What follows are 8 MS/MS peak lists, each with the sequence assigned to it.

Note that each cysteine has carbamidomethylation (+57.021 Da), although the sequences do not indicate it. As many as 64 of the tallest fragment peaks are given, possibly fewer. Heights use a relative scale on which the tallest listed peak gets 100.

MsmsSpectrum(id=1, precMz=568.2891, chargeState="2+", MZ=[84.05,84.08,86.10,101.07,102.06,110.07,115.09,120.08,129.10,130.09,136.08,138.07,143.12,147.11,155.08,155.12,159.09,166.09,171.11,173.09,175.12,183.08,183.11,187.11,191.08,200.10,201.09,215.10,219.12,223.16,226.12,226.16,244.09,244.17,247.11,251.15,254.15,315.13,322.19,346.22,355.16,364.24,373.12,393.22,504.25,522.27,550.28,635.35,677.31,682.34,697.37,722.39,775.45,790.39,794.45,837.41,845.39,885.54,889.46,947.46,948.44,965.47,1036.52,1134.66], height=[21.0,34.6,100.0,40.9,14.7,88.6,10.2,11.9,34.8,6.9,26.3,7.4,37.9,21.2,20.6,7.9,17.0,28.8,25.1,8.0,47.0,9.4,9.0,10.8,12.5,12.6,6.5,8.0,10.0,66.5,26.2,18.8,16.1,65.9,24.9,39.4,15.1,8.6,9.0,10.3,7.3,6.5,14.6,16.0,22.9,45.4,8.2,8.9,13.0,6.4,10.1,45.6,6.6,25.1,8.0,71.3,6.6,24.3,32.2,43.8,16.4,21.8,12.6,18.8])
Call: VAQDSIEFAR
Confidence: 0.99
Modifications: none
Theoretical neutral mass: 1134.5669 Da
Precursor error: -2.9 ppm
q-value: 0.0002
Organism: Streptomyces rimosus
Precursor neutral mass: 1134.564 Da
Explained peaks: y1+ at 175.12, y3+ at 393.22, y4+ at 522.27, y5+ at 635.35, y6+ at 722.39, y7+ at 837.41, y8+ at 965.47, b2+ at 171.11, y4-H2O+ at 504.25, y8-H2O+ at 947.46, y8-NH3+ at 948.44, a2+ at 143.12, internal AQD at 315.13, imm. E-H2O at 84.05, imm. L/I at 86.10, imm. Q at 101.07, imm. E at 102.06, imm. F at 120.08

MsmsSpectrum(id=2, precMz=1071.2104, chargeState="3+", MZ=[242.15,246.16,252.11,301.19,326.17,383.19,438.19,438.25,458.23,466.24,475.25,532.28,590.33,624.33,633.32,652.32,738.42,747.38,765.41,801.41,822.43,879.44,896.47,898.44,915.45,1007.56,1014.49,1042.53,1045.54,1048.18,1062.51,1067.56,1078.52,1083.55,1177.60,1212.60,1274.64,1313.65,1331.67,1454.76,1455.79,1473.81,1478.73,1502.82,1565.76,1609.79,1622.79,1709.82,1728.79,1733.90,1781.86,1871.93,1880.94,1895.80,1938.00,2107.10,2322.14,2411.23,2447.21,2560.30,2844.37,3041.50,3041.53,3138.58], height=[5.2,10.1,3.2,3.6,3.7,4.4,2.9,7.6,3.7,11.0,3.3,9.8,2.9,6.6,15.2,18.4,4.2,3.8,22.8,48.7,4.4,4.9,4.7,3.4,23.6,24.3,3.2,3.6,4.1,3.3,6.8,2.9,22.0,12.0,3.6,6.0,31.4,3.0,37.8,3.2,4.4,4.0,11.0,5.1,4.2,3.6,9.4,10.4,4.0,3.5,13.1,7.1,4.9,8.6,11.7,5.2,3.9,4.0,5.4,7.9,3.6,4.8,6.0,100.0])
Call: TINHWIGGKPVEGLSGSFGPVYNPATGAQEK
Confidence: 0.99
Modifications: none
Theoretical neutral mass: 3210.6098 Da
Precursor error: -0.1 ppm
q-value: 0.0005
Organism: Streptomyces rimosus
Precursor neutral mass: 3210.609 Da
Explained peaks: y4+ at 475.25, y5+ at 532.28, y6+ at 633.32, y8+ at 801.41, y9+ at 915.45, y9++ at 458.23, y10+ at 1078.52, y11+ at 1177.60, y12+ at 1274.64, y13+ at 1331.67, y14+ at 1478.73, y15+ at 1565.76, y16+ at 1622.79, y17+ at 1709.82, y25+ at 2447.21, y26+ at 2560.30, b4+ at 466.24, b5+ at 652.32, b6+ at 765.41, b7+ at 822.43, b8+ at 879.44, b9+ at 1007.56, b14+ at 1502.82, b17+ at 1733.90, b18+ at 1880.94, b19+ at 1938.00, b21++ at 1067.56, b23+ at 2411.23, y9-NH3+ at 898.44, y13-H2O+ at 1313.65, b6-H2O+ at 747.38, a3+ at 301.19, a4+ at 438.25, a5+ at 624.33, internal NH at 252.11, internal PVE at 326.17, internal PVEG at 383.19, internal NHW at 438.19

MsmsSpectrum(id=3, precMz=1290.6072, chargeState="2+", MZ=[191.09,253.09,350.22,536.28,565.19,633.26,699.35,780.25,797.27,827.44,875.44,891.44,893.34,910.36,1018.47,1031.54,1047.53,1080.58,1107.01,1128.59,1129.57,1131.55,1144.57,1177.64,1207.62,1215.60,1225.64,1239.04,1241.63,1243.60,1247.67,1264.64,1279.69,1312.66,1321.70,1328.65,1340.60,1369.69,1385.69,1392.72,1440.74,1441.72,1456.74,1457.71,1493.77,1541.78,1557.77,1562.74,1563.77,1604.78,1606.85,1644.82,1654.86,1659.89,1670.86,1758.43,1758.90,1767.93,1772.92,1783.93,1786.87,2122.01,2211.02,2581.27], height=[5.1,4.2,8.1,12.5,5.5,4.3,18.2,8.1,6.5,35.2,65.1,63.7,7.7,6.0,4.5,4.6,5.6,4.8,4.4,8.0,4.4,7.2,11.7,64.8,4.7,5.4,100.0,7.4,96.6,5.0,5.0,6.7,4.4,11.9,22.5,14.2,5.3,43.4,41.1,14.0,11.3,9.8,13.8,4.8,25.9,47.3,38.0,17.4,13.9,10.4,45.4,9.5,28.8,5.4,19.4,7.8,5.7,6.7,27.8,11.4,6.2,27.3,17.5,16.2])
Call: YNDGDTMIITAGSPPGVPGTTNM(+15.99)VR
Confidence: 0.85
Alternative assignments: something unlisted (0.15)
Modifications: oxidation on M23
Theoretical neutral mass: 2579.1996 Da
Precursor error: +0.1 ppm
Organism: Streptomyces rimosus
Precursor neutral mass: 2579.200 Da
Explained peaks: y8+ at 891.44, y10+ at 1047.53, y11+ at 1144.57, y12+ at 1241.63, y13+ at 1328.65, y14+ at 1385.69, y15+ at 1456.74, y16+ at 1557.77, y17+ at 1670.86, y18+ at 1783.93, b5+ at 565.19, b7+ at 797.27, b8+ at 910.36, y8-CH4SO+ at 827.44, y11-CH4SO+ at 1080.58, y12-CH4SO+ at 1177.64, y15-CH4SO+ at 1392.72, y16-CH4SO+ at 1493.77, b7-NH3+ at 780.25, b8-NH3+ at 893.34

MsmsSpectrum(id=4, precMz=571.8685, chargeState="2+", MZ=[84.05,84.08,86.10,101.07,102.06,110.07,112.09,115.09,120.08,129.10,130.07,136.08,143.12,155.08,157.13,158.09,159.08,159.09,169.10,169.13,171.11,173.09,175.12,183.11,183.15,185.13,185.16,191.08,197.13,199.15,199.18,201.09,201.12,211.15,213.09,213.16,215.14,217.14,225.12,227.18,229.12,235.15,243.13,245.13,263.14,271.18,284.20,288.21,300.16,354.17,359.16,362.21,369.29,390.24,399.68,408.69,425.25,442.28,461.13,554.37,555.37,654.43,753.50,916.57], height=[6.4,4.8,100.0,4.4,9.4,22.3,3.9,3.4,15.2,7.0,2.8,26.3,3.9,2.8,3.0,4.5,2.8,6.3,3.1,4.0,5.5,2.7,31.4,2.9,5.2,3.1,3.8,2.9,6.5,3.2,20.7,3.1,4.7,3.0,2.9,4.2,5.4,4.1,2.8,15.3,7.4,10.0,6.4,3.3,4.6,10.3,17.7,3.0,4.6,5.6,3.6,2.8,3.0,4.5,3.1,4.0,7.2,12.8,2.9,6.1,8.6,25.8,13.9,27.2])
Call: LLYVVLPGLR
Confidence: 0.99
Modifications: none
Theoretical neutral mass: 1141.7223 Da
Precursor error: +0.1 ppm
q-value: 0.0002
Organism: Streptomyces rimosus
Precursor neutral mass: 1141.722 Da
Explained peaks: y1+ at 175.12, y2+ at 288.21, y4+ at 442.28, y5+ at 555.37, y6+ at 654.43, y7+ at 753.50, y8+ at 916.57, b2+ at 227.18, b3+ at 390.24, y1-NH3+ at 158.09, y2-NH3+ at 271.18, y4-NH3+ at 425.25, a2+ at 199.18, internal GL-CO at 143.12, internal PG at 155.08, internal GL at 171.11, internal LP-CO at 183.15, internal VL-CO at 185.16, internal VV at 199.15, internal LP at 211.15, internal VL at 213.16, internal YV-CO at 235.15, internal YV at 263.14, internal YVV at 362.21, imm. L/I at 86.10, imm. R-NH3 at 112.09, imm. Y at 136.08

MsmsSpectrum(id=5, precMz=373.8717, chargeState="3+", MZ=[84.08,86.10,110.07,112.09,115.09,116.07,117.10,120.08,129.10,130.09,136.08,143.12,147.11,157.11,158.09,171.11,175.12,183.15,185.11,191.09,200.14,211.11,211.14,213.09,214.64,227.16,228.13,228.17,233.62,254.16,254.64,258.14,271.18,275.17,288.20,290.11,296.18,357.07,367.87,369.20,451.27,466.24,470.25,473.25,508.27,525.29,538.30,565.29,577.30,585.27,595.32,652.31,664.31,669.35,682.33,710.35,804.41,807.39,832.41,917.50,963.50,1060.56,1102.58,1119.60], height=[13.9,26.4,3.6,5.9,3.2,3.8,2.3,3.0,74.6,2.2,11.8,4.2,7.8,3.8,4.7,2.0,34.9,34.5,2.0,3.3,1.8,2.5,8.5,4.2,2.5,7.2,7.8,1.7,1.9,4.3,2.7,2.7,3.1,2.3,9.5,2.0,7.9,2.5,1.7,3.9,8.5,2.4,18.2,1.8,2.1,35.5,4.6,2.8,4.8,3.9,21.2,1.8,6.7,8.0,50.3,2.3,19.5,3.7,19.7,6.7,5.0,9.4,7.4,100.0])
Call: RRPDGSYIR
Confidence: 0.99
Modifications: none
Theoretical neutral mass: 1118.5945 Da
Precursor error: -1.1 ppm
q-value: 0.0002
Organism: Streptomyces rimosus
Precursor neutral mass: 1118.593 Da
Explained peaks: y1+ at 175.12, y2+ at 288.20, y3+ at 451.27, y4+ at 538.30, y5+ at 595.32, y6+ at 710.35, y7+ at 807.39, y8+ at 963.50, b2++ at 157.11, b4+ at 525.29, b6+ at 669.35, b7+ at 832.41, b8++ at 473.25, y1-NH3+ at 158.09, y2-NH3+ at 271.18, b2-NH3+ at 296.18, b4-NH3++ at 254.64, b5-NH3+ at 565.29, b6-NH3+ at 652.31, a7+ at 804.41, precursor-H2O+++ at 367.87, precursor+ at 1119.60, imm. L/I at 86.10, imm. R-NH3 at 112.09, imm. Y at 136.08

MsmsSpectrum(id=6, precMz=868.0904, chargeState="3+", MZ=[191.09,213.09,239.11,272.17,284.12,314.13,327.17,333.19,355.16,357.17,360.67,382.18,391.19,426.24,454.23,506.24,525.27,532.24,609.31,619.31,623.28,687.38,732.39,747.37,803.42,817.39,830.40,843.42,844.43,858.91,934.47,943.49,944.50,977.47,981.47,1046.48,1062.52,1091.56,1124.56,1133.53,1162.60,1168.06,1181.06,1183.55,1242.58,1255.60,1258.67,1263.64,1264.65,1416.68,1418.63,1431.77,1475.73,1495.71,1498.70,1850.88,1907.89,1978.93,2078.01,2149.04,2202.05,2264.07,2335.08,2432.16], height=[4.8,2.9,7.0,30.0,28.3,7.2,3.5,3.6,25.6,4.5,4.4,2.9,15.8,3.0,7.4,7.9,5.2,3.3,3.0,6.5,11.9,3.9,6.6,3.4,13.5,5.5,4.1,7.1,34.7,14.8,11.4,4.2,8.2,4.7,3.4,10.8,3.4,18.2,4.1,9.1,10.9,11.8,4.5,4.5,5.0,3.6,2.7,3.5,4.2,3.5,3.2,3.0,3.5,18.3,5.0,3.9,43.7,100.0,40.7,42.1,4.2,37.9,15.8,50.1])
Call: AVPADAVAGDRYPEQQMALLDSER
Confidence: 0.99
Modifications: none
Theoretical neutral mass: 2601.2493 Da
Precursor error: +0.0 ppm
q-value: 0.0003
Organism: Streptomyces rimosus
Precursor neutral mass: 2601.249 Da
Explained peaks: y3+ at 391.19, y5+ at 619.31, y6+ at 732.39, y7+ at 803.42, y8+ at 934.47, y9+ at 1062.52, y12+ at 1416.68, y15+ at 1850.88, y16+ at 1907.89, y17+ at 1978.93, y18+ at 2078.01, y19+ at 2149.04, y20+ at 2264.07, y21+ at 2335.08, y21++ at 1168.06, y22+ at 2432.16, b5+ at 454.23, b6+ at 525.27, y17-NH3++ at 981.47, a5+ at 426.24, internal PAD at 284.12, internal PEQ at 355.16

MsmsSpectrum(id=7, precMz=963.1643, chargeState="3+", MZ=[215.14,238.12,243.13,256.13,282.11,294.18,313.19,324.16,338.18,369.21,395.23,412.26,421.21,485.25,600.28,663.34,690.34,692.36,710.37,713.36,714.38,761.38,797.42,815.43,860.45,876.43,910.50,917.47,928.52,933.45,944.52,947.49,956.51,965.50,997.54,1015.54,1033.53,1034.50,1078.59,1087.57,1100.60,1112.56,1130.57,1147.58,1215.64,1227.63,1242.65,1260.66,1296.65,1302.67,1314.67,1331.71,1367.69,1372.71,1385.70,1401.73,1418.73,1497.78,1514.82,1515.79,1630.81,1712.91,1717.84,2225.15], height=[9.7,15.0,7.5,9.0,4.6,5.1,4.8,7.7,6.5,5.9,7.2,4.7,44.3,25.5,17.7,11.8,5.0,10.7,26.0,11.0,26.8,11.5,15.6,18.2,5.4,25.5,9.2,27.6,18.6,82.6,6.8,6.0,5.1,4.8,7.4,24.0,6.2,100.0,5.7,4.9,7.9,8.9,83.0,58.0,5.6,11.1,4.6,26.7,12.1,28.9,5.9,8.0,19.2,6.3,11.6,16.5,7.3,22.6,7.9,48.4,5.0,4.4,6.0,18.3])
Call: IEPPPEPPVTLSDPSALLTGYLDFYR
Confidence: 0.99
Modifications: none
Theoretical neutral mass: 2886.4691 Da
Precursor error: +0.7 ppm
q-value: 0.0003
Organism: Streptomyces rimosus
Precursor neutral mass: 2886.471 Da
Explained peaks: y2+ at 338.18, y3+ at 485.25, y4+ at 600.28, y5+ at 713.36, y6+ at 876.43, y7+ at 933.45, y8+ at 1034.50, y9+ at 1147.58, y10+ at 1260.66, y11+ at 1331.71, y12+ at 1418.73, y13+ at 1515.79, y14+ at 1630.81, y15+ at 1717.84, y20+ at 2225.15, b2+ at 243.13, b6+ at 663.34, b9+ at 956.51, b13+ at 1372.71, y10-H2O+ at 1242.65, y11-NH3+ at 1314.67, y13-H2O+ at 1497.78, a2+ at 215.14, a9+ at 928.52, internal PSA-H2O at 238.12, internal PSA at 256.13, internal PPV at 294.18, internal EPP at 324.16, internal PSAL at 369.21, internal PPVT at 395.23, internal EPPP at 421.21

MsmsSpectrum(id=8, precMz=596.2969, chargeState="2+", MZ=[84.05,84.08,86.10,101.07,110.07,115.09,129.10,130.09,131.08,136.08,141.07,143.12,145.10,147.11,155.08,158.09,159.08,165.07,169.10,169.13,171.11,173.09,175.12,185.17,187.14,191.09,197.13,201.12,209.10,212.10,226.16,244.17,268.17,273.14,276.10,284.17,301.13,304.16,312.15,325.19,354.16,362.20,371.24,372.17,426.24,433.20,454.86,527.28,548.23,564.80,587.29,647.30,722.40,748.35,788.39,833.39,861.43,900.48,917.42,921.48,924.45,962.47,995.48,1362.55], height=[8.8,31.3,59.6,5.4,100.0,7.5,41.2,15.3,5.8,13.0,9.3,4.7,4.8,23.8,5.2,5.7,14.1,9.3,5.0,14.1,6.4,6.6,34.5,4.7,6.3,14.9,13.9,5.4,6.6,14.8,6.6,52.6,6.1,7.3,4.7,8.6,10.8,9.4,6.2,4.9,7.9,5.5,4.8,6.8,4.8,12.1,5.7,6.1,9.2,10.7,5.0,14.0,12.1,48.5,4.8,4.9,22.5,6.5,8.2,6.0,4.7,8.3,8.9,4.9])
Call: GTATLTVDEER
Confidence: 0.99
Modifications: none
Theoretical neutral mass: 1190.5779 Da
Precursor error: +1.1 ppm
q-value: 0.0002
Organism: Streptomyces rimosus
Precursor neutral mass: 1190.579 Da
Explained peaks: y1+ at 175.12, y2+ at 304.16, y3+ at 433.20, y4+ at 548.23, y5+ at 647.30, y6+ at 748.35, y7+ at 861.43, y8+ at 962.47, b2+ at 159.08, y1-NH3+ at 158.09, b2-H2O+ at 141.07, b3-H2O+ at 212.10, b5-H2O+ at 426.24, b6-H2O+ at 527.28, a2+ at 131.08, precursor-H2O++ at 587.29, imm. E-H2O at 84.05, imm. L/I at 86.10

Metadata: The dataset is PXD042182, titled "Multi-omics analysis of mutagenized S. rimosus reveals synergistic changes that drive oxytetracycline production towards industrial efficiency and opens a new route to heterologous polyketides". The sample material stems from Streptomyces rimosus subsp. rimosus. Protein digestion was performed with trypsin. The instrument was Q Exactive HF. Note that fragments of known charge are reported as if singly charged.